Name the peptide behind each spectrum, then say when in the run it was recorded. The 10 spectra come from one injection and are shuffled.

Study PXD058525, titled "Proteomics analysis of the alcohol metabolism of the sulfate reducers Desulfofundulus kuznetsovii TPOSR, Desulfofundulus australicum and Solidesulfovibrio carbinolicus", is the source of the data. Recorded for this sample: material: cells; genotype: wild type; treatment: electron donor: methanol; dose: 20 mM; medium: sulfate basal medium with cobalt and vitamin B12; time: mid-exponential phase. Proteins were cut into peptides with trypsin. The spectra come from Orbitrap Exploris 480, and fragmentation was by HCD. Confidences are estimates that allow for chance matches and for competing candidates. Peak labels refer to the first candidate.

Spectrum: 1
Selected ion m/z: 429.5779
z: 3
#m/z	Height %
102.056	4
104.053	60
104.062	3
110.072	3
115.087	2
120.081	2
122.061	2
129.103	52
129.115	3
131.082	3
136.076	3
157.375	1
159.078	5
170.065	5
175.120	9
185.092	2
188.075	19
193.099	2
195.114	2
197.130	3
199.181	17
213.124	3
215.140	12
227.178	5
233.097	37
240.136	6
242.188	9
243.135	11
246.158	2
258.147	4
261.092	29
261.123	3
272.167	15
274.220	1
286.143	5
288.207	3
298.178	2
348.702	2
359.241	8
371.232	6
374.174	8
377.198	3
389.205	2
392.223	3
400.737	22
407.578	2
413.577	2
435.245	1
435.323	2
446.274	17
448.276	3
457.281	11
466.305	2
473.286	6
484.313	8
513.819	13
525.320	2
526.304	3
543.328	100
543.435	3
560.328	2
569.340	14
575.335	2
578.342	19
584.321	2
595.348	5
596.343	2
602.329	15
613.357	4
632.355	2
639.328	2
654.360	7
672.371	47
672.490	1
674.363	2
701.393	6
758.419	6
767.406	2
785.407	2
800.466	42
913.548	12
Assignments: 175.120 y1; 288.207 y2; 359.241 y3; 446.274 y4; 543.328 y5; 272.167 y5(2+); 672.371 y6; 800.466 y7; 400.737 y7(2+); 913.548 y8; 457.281 y8(2+); 513.819 y9(2+); 578.342 y10(2+); 261.092 b2; 374.174 b3; 525.320 y5-H2O; 526.304 y5-NH3; 654.360 y6-H2O; 392.223 y7-NH3(2+); 448.276 y8-H2O(2+); 569.340 y10-H2O(2+); 233.097 a2; 131.082 int. SA-CO; 159.078 int. SA; 185.092 int. PS; 199.181 int. II-CO; 215.140 int. EI-CO; 227.178 int. II; 240.136 int. KE-H2O; 242.188 int. IK; 243.135 int. EI; 258.147 int. KE; 371.232 int. IKE; 484.313 int. EIIK; 102.056 imm. E; 104.053 imm. M; 129.115 imm. R
Candidates:
1. MEIIKEPSALR, 0.99
Elution time: 22.1 minutes

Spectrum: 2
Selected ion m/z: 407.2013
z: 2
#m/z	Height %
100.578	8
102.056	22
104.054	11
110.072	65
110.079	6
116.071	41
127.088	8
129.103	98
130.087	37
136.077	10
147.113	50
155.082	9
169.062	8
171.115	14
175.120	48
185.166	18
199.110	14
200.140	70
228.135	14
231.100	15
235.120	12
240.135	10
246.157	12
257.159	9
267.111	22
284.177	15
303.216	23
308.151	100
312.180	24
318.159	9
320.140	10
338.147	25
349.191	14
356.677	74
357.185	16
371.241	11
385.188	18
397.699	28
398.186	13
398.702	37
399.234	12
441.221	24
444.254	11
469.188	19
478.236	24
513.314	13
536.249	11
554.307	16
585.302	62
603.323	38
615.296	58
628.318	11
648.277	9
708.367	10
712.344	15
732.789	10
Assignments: 147.113 y1; 349.191 y3; 478.236 y4; 615.296 y5; 308.151 y5(2+); 712.344 y6; 356.677 y6(2+); 199.110 b2; 536.249 b5; 129.103 y1-H2O; 130.087 y1-NH3; 318.159 b3-H2O; 171.115 a2; 320.140 int. HEA-H2O; 338.147 int. HEA; 469.188 int. HEAM; 102.056 imm. E; 104.054 imm. M; 110.072 imm. H
Candidates:
1. TPHEAMK, 0.99
Elution time: 6.9 minutes

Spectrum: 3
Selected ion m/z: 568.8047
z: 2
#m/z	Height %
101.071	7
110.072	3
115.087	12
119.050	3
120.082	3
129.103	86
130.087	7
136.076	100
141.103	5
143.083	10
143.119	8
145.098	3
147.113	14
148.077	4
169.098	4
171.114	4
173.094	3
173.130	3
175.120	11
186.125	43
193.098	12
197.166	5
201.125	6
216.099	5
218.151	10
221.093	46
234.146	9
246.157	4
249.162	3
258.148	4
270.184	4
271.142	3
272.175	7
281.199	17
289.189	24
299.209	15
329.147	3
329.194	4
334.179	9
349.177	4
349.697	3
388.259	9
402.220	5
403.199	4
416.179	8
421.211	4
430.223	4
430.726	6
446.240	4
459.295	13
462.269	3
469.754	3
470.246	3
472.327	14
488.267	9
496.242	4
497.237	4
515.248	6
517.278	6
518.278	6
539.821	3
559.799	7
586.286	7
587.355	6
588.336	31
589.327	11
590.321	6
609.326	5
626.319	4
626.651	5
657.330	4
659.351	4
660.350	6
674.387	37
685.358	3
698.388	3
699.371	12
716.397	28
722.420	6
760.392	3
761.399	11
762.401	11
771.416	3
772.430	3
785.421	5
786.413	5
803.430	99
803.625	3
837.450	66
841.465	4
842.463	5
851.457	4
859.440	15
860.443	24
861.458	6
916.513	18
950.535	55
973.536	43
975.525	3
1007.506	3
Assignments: 147.113 y1; 218.151 y2; 289.189 y3; 388.259 y4; 459.295 y5; 588.336 y6; 716.397 y7; 803.430 y8; 402.220 y8(2+); 916.513 y9; 973.536 y10; 221.093 b2; 334.179 b3; 421.211 b4; 129.103 y1-H2O; 130.087 y1-NH3; 201.125 y2-NH3; 698.388 y7-H2O; 699.371 y7-NH3; 349.697 y7-H2O(2+); 785.421 y8-H2O; 403.199 b4-H2O; 193.098 a2; 559.799 parent-H2O(2+); 115.087 int. AA-CO; 143.083 int. AA; 143.119 int. GL-CO; 171.114 int. GL; 216.099 int. SQ; 258.148 int. GLS; 329.147 int. QEA; 416.179 int. SQEA; 101.071 imm. Q; 136.076 imm. Y
Candidates:
1. YGLSQEAVAAK, 0.99
Likely interfering peptide: GKLYSDVVVR [z=2] - 175.120 y1; 186.125 b2; 299.209 b3; 472.327 y4; 587.355 y5; 674.387 y6; 837.450 y7; 950.535 y8
Elution time: 17.6 minutes

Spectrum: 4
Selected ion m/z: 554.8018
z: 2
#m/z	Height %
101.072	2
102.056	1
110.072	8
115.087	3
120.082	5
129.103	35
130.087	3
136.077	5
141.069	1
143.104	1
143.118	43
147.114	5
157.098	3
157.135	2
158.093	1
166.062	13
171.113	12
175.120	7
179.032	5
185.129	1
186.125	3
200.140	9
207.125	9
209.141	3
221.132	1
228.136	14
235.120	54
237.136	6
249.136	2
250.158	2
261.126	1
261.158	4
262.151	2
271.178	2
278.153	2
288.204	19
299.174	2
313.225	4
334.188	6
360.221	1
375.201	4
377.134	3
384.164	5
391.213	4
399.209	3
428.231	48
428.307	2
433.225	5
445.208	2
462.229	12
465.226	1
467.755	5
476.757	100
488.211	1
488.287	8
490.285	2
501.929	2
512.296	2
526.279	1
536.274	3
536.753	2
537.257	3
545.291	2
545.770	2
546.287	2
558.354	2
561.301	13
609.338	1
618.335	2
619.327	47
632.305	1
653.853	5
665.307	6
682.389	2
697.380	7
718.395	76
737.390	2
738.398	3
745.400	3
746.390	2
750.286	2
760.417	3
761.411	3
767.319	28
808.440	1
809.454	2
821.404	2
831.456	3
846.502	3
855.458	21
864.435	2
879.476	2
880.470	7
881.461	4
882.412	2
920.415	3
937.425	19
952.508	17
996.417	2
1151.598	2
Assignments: 175.120 y1; 288.204 y2; 488.287 y4; 619.327 y5; 718.395 y6; 855.458 y7; 428.231 y7(2+); 952.508 y8; 476.757 y8(2+); 157.098 b2; 391.213 b4; 490.285 b5; 821.404 b8; 158.093 y1-NH3; 271.178 y2-NH3; 467.755 y8-H2O(2+); 129.103 a2; 546.287 parent-NH3(2+); 207.125 int. PH-CO; 209.141 int. HV-CO; 235.120 int. PH; 237.136 int. HV; 334.188 int. VPH; 665.307 int. PHVMAE; 102.056 imm. E; 110.072 imm. H
Candidates:
1. GVPHVMAELR, 0.99
Elution time: 21.5 minutes

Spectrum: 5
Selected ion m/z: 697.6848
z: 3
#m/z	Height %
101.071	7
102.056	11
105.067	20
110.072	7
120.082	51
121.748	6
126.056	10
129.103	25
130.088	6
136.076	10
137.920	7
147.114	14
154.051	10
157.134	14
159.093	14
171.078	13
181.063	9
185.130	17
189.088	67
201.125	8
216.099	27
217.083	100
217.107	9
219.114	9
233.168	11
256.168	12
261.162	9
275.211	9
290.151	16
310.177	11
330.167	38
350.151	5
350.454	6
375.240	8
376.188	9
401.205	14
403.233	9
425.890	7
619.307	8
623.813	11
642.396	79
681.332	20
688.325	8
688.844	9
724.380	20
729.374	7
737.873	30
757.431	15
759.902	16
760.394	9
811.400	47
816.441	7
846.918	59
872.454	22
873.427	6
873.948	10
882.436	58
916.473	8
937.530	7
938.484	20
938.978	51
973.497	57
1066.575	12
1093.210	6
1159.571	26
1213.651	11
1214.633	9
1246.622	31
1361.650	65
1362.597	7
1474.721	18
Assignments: 147.114 y1; 310.177 y2; 937.530 y8; 1066.575 y9; 1213.651 y10; 724.380 y12(2+); 759.902 y13(2+); 816.441 y14(2+); 873.948 y15(2+); 938.484 y16(2+); 216.099 b2; 129.103 y1-H2O; 130.088 y1-NH3; 882.436 b16-H2O(2+); 101.071 imm. Q; 102.056 imm. E; 120.082 imm. F; 136.076 imm. Y
Candidates:
1. SQEDLASFFEISKDAIYK, 0.99
Likely interfering peptide: SELAAFIDSWTDDPNGVKK [z=3] - 217.083 b2; 275.211 y2; 330.167 b3; 401.205 b4; 619.307 b6; 642.396 y6; 872.454 y8; 973.497 y9; 1159.571 y10; 1474.721 y13
Elution time: 42.4 minutes

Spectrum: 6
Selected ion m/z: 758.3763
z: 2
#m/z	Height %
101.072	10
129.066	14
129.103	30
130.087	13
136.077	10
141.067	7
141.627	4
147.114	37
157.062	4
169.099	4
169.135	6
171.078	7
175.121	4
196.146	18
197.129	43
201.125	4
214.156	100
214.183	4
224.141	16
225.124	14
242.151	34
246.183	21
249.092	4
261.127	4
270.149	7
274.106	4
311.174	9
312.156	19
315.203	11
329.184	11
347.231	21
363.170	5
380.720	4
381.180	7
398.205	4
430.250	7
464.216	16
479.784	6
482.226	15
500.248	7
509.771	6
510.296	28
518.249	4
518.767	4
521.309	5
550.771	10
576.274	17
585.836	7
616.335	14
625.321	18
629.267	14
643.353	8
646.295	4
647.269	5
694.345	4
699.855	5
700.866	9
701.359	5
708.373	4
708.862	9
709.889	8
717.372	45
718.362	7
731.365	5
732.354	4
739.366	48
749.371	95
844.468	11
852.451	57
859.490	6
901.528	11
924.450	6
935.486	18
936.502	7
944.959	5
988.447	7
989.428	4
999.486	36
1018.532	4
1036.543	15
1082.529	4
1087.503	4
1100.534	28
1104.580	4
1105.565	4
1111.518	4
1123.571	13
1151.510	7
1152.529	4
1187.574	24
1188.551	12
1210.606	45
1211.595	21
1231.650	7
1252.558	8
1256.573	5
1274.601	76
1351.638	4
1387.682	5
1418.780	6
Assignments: 147.114 y1; 246.183 y2; 347.231 y3; 510.296 y4; 625.321 y5; 739.366 y6; 852.451 y7; 999.486 y8; 500.248 y8(2+); 1100.534 y9; 550.771 y9(2+); 1187.574 y10; 1274.601 y11; 1387.682 y12; 694.345 y12(2+); 242.151 b2; 329.184 b3; 129.103 y1-H2O; 130.087 y1-NH3; 935.486 y8-CH4SO; 1036.543 y9-CH4SO; 1082.529 y9-H2O; 1123.571 y10-CH4SO; 1210.606 y11-CH4SO; 224.141 b2-H2O; 225.124 b2-NH3; 311.174 b3-H2O; 312.156 b3-NH3; 398.205 b4-H2O; 646.295 b6-H2O; 647.269 b6-NH3; 988.447 b9-H2O; 989.428 b9-NH3; 1151.510 b10-H2O; 1252.558 b11-H2O; 1351.638 b12-H2O; 101.072 a1; 214.156 a2; 749.371 parent-H2O(2+); 201.125 int. LS; 249.092 int. TM[Oxidation]; 261.127 int. M[Oxidation]L; 136.077 imm. Y
Candidates:
1. QLSSTM[Oxidation]LNDYTVK, 0.99
Elution time: 23.2 minutes

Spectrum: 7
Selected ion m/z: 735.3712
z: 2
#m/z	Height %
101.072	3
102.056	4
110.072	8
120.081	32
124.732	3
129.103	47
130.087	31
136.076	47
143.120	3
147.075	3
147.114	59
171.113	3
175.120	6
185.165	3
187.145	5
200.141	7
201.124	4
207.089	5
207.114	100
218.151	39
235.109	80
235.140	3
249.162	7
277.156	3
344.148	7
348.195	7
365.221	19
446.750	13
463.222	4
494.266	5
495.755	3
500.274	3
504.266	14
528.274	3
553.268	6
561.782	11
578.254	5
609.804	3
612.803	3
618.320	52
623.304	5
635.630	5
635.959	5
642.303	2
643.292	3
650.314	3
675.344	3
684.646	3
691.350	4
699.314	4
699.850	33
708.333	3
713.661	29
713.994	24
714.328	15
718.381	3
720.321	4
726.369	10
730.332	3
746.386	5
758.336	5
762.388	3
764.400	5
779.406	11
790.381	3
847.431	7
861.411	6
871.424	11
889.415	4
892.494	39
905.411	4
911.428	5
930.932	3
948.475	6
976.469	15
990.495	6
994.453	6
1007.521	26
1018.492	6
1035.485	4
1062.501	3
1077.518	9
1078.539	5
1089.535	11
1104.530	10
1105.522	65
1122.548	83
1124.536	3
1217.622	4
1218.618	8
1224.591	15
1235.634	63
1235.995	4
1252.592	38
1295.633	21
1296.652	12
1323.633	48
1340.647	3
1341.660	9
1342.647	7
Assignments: 147.114 y1; 218.151 y2; 365.221 y3; 494.266 y4; 623.304 y5; 779.406 y6; 892.494 y7; 446.750 y7(2+); 1007.521 y8; 504.266 y8(2+); 1122.548 y9; 561.782 y9(2+); 1235.634 y10; 618.320 y10(2+); 699.850 y11(2+); 235.109 b2; 348.195 b3; 463.222 b4; 578.254 b5; 847.431 b7; 976.469 b8; 1105.522 b9; 553.268 b9(2+); 1252.592 b10; 1323.633 b11; 129.103 y1-H2O; 130.087 y1-NH3; 200.141 y2-H2O; 201.124 y2-NH3; 762.388 y6-NH3; 990.495 y8-NH3; 495.755 y8-NH3(2+); 1104.530 y9-H2O; 1217.622 y10-H2O; 1218.618 y10-NH3; 609.804 y10-NH3(2+); 207.114 a2; 1224.591 a10; 1295.633 a11; 726.369 parent-H2O(2+); 249.162 int. YI-CO; 277.156 int. YI; 344.148 int. IDD; 102.056 imm. E; 120.081 imm. F; 136.076 imm. Y
Candidates:
1. AYIDDLREEFAK, 0.99
Elution time: 31.7 minutes

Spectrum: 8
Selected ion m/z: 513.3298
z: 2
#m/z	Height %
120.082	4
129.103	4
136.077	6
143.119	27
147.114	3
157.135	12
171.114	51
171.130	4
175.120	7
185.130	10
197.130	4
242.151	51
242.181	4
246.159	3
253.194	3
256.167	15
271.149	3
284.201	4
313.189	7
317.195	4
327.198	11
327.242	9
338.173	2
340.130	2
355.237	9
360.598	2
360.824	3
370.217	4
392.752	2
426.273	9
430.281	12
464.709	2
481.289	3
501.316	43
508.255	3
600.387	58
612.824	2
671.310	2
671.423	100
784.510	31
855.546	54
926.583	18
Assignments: 175.120 y1; 246.159 y2; 317.195 y3; 430.281 y4; 501.316 y5; 600.387 y6; 671.423 y7; 784.510 y8; 855.546 y9; 926.583 y10; 171.114 b2; 242.151 b3; 355.237 b4; 426.273 b5; 143.119 a2; 327.242 a4; 157.135 int. AL-CO; 185.130 int. AL; 256.167 int. AAL
Candidates:
1. VAALAVALAAR, 0.99
Elution time: 28.6 minutes

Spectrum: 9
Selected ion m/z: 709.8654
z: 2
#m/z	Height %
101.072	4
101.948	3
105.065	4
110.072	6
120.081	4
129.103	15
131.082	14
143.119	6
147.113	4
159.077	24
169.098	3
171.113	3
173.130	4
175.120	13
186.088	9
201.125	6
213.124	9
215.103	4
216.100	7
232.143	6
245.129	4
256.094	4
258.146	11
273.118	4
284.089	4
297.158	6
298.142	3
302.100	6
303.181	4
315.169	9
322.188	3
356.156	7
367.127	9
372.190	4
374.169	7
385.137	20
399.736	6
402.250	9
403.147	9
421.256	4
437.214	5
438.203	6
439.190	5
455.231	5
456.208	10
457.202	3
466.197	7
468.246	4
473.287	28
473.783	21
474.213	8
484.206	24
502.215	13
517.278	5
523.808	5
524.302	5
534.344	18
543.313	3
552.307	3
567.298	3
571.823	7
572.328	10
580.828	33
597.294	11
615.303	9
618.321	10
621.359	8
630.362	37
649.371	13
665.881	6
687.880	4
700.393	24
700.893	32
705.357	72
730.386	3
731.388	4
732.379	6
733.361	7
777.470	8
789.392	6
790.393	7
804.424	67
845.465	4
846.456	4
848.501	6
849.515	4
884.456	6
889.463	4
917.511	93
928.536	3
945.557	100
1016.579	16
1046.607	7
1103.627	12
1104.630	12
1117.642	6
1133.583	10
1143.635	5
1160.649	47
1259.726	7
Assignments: 175.120 y1; 232.143 y2; 303.181 y3; 402.250 y4; 517.278 y5; 618.321 y6; 705.357 y7; 804.424 y8; 917.511 y9; 1016.579 y10; 1117.642 y11; 302.100 b3; 403.147 b4; 502.215 b5; 615.303 b6; 284.089 b3-H2O; 385.137 b4-H2O; 484.206 b5-H2O; 597.294 b6-H2O; 884.456 b9-H2O; 159.077 a2
Candidates:
1. EGDTVLVSTDVAGR, 0.99
Likely interfering peptide: SAVGGTPAKDLVFR [z=2] - 258.146 b3; 315.169 b4; 322.188 y2; 372.190 b5; 421.256 y3; 534.344 y4; 649.371 y5; 777.470 y6; 848.501 y7; 945.557 y8; 1046.607 y9; 1103.627 y10; 1160.649 y11; 1259.726 y12
Elution time: 22.8 minutes

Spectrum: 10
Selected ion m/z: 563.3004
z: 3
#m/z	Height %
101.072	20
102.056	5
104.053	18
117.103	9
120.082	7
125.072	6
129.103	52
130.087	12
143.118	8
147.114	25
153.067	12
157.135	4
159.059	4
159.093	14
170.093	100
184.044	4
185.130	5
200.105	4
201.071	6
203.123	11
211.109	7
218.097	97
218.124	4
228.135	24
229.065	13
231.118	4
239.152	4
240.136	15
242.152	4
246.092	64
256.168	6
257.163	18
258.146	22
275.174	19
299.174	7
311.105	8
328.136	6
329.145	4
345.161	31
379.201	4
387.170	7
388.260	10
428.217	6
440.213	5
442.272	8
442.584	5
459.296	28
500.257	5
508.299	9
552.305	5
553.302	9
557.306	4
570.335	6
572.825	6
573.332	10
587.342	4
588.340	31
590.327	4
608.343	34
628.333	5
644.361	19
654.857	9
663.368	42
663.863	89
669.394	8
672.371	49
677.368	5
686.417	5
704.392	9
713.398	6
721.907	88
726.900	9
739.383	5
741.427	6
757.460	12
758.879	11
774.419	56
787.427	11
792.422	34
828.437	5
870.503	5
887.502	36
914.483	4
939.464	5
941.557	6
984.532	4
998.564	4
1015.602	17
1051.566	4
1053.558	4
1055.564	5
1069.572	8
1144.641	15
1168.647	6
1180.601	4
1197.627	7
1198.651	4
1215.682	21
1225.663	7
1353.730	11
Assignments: 147.114 y1; 275.174 y2; 388.260 y3; 459.296 y4; 588.340 y5; 774.419 y6; 887.502 y7; 1015.602 y8; 508.299 y8(2+); 1144.641 y9; 572.825 y9(2+); 1215.682 y10; 608.343 y10(2+); 672.371 y11(2+); 721.907 y12(2+); 787.427 y13(2+); 246.092 b2; 345.161 b3; 914.483 b8; 129.103 y1-H2O; 130.087 y1-NH3; 257.163 y2-H2O; 258.146 y2-NH3; 442.272 y4-NH3; 379.201 y6-NH3(2+); 998.564 y8-NH3; 1198.651 y10-NH3; 663.368 y11-H2O(2+); 663.863 y11-NH3(2+); 713.398 y12-NH3(2+); 229.065 b2-NH3; 328.136 b3-NH3; 218.097 a2; 157.135 int. AL-CO; 185.130 int. AL; 200.105 int. QA; 203.123 int. MV-CO; 228.135 int. VQ; 231.118 int. MV; 242.152 int. LQ; 299.174 int. VQA; 329.145 int. QAE; 387.170 int. WEA; 428.217 int. VQAE; 101.072 imm. Q; 102.056 imm. E; 104.053 imm. M; 159.093 imm. W
Candidates:
1. NMVQAEKLWEALQK, 0.99
Elution time: 36.2 minutes